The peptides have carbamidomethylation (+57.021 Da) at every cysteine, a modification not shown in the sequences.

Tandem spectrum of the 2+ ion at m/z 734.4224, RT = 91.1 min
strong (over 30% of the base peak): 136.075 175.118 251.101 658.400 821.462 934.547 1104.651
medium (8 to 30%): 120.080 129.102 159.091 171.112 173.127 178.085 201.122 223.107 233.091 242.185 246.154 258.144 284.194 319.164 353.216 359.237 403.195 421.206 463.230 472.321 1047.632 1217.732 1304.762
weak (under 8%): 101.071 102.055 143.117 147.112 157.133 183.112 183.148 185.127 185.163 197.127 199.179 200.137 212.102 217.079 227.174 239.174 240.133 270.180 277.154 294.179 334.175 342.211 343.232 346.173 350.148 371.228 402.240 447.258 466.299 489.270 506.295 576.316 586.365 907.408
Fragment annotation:
mz,ion
136.075,imm(Y)
143.117,int(IG-CO)
157.133,int(LA-CO)
159.091,imm(W)
171.112,int(IG)
173.127,int(SI-CO)
175.118,y1
183.112,int(SI-H2O)
185.127,int(LA)
199.179,int(LL-CO)
201.122,int(SI)
223.107,a2
227.174,int(LL)
233.091,b2-H2O
240.133,int(SIG-H2O)
246.154,y2
251.101,b2
258.144,int(SIG)
277.154,int(LY)
284.194,int(IGL)
342.211,y3-NH3
346.173,b3-H2O
350.148,int(YW)
359.237,y3
371.228,int(SIGL)
403.195,b4-H2O
421.206,b4
447.258,int(GLLY)
463.230,int(LYW)
472.321,y4
576.316,int(LLYW)
658.400,y5
821.462,y6
934.547,y7
1047.632,y8
1104.651,y9
1217.732,y10
1304.762,y11
Best match: YSIGLLYWLLAR
Certainty: 0.99
Other contenders: none close
PTMs: none; Theoretical neutral mass: 1466.8286 Da; Mass error: +1.1 ppm; Share of listed intensity explained: 82%; Backbone bonds with an ion: 11 of 11; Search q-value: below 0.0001; From protein: 40S ribosomal protein SA (PTTT1_LOCUS25062, A0A8J9T479); Protein positions: 172-183; Protein's organism: Phaeodactylum tricornutum; Neutral mass: 1466.830 Da; Stretches of unproven order: none

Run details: Taxonomy: Phaeodactylum tricornutum. Conditions of this sample: material: cells. Enzyme used for proteolysis: trypsin. Mass spectrometer: Q Exactive Plus.